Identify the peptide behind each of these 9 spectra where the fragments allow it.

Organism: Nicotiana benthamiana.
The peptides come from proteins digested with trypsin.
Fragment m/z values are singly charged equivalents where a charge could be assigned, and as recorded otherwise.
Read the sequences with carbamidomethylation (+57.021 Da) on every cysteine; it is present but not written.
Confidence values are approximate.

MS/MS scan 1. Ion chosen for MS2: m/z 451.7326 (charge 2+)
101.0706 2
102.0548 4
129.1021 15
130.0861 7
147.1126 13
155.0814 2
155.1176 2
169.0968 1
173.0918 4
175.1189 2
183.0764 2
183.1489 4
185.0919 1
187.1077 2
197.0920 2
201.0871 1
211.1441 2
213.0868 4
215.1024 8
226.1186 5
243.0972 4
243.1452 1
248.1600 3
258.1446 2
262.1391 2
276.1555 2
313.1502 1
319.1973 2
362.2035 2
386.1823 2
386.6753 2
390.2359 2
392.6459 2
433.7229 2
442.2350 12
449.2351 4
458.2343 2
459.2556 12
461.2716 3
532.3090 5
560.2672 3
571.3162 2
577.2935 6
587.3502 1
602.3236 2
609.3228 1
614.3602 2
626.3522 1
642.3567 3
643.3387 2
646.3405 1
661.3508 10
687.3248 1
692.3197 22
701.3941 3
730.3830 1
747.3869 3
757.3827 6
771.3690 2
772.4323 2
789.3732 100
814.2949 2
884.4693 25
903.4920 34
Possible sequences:
1. LPDQSGGTK - 98%
Theoretical neutral mass: 901.4505 Da
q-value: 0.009
Peak labels:
* 101.07 = imm. Q
* 129.10 = y1-H2O
* 130.09 = y1-NH3
* 147.11 = y1
* 173.09 = y4-NH3^2
* 183.15 = a2
* 185.09 = internal-PD-CO
* 211.14 = b2
* 213.09 = internal-PD
* 248.16 = y2
* 362.20 = y4
* 386.18 = y8-H2O^2
* 386.68 = y8-NH3^2
* 449.24 = y5
* 560.27 = y6-NH3
* 577.29 = y6
* 692.32 = y7
* 771.37 = y8-H2O
* 789.37 = y8

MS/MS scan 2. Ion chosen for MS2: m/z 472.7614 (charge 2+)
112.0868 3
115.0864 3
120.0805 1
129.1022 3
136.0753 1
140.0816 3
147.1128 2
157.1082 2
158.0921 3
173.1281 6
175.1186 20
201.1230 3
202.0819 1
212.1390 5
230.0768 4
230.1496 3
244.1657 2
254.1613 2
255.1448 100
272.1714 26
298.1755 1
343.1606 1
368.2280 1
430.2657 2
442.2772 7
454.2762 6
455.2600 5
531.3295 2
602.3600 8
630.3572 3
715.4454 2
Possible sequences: no confident match

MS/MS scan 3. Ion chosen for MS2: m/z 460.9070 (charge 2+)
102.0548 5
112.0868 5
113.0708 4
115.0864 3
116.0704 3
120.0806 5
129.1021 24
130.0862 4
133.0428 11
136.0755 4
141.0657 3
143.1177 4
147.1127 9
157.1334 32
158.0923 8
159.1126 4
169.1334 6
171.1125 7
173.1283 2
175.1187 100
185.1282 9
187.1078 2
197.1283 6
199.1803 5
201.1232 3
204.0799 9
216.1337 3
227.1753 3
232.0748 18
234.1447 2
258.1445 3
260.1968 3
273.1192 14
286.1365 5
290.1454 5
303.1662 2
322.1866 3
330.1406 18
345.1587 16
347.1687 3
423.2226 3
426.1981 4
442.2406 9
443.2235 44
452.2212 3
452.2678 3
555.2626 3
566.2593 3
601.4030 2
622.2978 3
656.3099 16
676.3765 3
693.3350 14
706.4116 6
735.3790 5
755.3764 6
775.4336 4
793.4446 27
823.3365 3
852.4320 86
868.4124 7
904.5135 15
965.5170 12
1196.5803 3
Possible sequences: no peptide assigned

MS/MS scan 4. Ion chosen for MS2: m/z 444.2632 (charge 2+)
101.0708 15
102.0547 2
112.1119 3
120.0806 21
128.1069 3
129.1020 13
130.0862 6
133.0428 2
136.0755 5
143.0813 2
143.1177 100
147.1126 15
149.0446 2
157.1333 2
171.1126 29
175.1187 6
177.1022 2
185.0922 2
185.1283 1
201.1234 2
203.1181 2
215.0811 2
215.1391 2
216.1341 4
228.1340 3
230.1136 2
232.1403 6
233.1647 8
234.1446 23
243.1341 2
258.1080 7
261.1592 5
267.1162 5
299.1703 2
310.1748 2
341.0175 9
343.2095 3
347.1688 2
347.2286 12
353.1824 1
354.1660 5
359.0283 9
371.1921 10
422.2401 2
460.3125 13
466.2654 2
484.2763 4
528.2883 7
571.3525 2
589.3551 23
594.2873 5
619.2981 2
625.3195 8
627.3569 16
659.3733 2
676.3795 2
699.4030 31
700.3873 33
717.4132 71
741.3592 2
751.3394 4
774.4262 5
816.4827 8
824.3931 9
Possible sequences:
1. AVQELLSK - 99%
Theoretical neutral mass: 886.5124 Da
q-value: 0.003
Peak labels:
* 101.07 = imm. Q
* 102.05 = imm. E
* 129.10 = y1-H2O
* 130.09 = y1-NH3
* 143.12 = a2
* 147.11 = y1
* 171.11 = b2
* 201.12 = internal-LS
* 215.14 = internal-EL-CO
* 216.13 = y2-H2O
* 228.13 = internal-VQ
* 230.11 = internal-QE-CO
* 234.14 = y2
* 243.13 = internal-EL
* 258.11 = internal-QE
* 299.17 = b3
* 347.23 = y3
* 353.18 = internal-QEL-H2O
* 371.19 = internal-QEL
* 460.31 = y4
* 484.28 = internal-QELL
* 589.36 = y5
* 699.40 = y6-H2O
* 700.39 = y6-NH3
* 717.41 = y6
* 816.48 = y7

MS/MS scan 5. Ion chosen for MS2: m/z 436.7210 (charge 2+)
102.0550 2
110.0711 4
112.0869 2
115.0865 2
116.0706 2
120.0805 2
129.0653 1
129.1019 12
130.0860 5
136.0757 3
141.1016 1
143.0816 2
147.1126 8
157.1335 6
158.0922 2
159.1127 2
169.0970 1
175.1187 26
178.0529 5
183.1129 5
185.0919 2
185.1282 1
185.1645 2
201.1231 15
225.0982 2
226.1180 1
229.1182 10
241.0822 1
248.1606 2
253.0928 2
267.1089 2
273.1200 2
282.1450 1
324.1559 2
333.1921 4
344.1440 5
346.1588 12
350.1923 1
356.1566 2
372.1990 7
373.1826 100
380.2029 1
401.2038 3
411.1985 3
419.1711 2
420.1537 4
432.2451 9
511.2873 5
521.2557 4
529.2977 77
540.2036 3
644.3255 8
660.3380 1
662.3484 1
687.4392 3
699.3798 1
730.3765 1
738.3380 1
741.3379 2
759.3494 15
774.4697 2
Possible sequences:
1. LDDPPSTK - 98%
Theoretical neutral mass: 871.4287 Da
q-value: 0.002
Peak labels:
* 129.10 = y1-H2O
* 130.09 = y1-NH3
* 147.11 = y1
* 201.12 = a2
* 229.12 = b2
* 248.16 = y2
* 282.15 = internal-PPS
* 344.14 = b3
* 432.25 = y4
* 511.29 = y5-H2O
* 529.30 = y5
* 644.33 = y6
* 741.34 = y7-H2O
* 759.35 = y7

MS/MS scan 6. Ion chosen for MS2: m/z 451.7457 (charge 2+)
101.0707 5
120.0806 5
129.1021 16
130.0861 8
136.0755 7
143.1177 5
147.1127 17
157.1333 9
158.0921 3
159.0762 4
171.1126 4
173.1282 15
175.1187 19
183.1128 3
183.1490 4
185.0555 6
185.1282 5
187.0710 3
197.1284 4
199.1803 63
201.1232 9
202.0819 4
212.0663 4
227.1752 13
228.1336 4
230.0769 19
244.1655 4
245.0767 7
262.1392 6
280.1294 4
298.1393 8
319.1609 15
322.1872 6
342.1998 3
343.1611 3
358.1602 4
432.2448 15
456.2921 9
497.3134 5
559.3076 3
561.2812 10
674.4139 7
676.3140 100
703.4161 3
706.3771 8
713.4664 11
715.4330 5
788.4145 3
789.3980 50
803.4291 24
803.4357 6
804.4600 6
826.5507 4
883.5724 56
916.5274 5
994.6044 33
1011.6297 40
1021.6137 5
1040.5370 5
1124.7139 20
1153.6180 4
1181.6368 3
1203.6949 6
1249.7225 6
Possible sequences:
1. LLDELGDK - 99%
Theoretical neutral mass: 901.4757 Da
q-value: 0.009
Peak labels:
* 129.10 = y1-H2O
* 130.09 = y1-NH3
* 147.11 = y1
* 199.18 = a2
* 227.18 = b2
* 262.14 = y2
* 319.16 = y3
* 342.20 = b3
* 358.16 = internal-LDE
* 432.24 = y4
* 561.28 = y5
* 676.31 = y6
* 789.40 = y7

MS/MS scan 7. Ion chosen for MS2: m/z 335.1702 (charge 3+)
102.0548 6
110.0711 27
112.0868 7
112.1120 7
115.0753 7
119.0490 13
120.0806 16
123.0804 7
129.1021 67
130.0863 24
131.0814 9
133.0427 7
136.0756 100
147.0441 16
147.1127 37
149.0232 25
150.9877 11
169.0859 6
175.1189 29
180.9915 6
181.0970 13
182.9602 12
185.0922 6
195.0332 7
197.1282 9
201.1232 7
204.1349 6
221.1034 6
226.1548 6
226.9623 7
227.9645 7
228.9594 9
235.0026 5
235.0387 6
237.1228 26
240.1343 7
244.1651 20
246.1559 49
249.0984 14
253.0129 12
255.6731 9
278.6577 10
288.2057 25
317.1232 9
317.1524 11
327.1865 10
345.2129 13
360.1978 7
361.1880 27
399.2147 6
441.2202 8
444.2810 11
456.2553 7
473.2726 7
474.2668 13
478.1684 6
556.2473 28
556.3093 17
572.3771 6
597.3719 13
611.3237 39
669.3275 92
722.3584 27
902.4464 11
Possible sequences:
1. TYQHIDAR - 98%
Theoretical neutral mass: 1002.4883 Da
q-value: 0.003
Peak labels:
* 110.07 = imm. H
* 112.09 = imm. R-NH3
* 136.08 = imm. Y
* 175.12 = y1
* 181.10 = y3^2
* 237.12 = a2
* 246.16 = y2
* 456.26 = y4-H2O
* 474.27 = y4
* 611.32 = y5
* 722.36 = y6-NH3
* 902.45 = y7

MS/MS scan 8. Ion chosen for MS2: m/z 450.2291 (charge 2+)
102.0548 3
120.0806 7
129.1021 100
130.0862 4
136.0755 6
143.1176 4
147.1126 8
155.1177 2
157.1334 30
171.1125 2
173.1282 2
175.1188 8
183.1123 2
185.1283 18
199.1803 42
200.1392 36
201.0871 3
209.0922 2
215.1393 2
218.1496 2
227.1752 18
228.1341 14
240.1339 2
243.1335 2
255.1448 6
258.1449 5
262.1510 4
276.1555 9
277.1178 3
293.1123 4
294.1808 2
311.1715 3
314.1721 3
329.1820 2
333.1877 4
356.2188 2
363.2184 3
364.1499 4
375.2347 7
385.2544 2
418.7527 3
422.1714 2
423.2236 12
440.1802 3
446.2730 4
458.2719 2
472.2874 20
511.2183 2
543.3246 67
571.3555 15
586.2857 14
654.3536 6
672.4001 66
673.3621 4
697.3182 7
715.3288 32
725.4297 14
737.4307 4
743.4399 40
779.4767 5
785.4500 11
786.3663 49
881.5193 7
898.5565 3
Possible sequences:
1. LAEYFEK - 95%
Theoretical neutral mass: 898.4436 Da
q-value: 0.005
Peak labels:
* 102.05 = imm. E
* 120.08 = imm. F
* 129.10 = y1-H2O
* 130.09 = y1-NH3
* 136.08 = imm. Y
* 147.11 = y1
* 157.13 = a2
* 185.13 = b2
* 258.14 = y2-H2O
* 276.16 = y2
* 314.17 = b3
* 364.15 = internal-AEY
* 422.17 = internal-EYF-H2O
* 423.22 = y3
* 440.18 = internal-EYF
* 511.22 = internal-AEYF
* 586.29 = y4
* 697.32 = y5-H2O
* 715.33 = y5
* 786.37 = y6

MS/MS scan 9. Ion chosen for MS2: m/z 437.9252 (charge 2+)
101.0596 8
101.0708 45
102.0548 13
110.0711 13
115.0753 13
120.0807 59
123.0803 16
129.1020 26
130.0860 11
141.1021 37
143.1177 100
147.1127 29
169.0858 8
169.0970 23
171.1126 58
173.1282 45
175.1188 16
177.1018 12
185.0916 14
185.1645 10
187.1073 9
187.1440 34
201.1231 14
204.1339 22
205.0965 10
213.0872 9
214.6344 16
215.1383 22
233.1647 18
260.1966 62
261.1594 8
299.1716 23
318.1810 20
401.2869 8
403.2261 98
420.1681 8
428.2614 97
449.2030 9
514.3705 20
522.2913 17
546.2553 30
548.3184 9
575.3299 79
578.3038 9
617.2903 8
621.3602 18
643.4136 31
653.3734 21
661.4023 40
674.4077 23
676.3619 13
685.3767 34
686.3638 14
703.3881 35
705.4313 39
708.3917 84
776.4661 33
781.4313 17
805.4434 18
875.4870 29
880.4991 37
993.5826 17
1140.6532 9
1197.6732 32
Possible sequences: no peptide assigned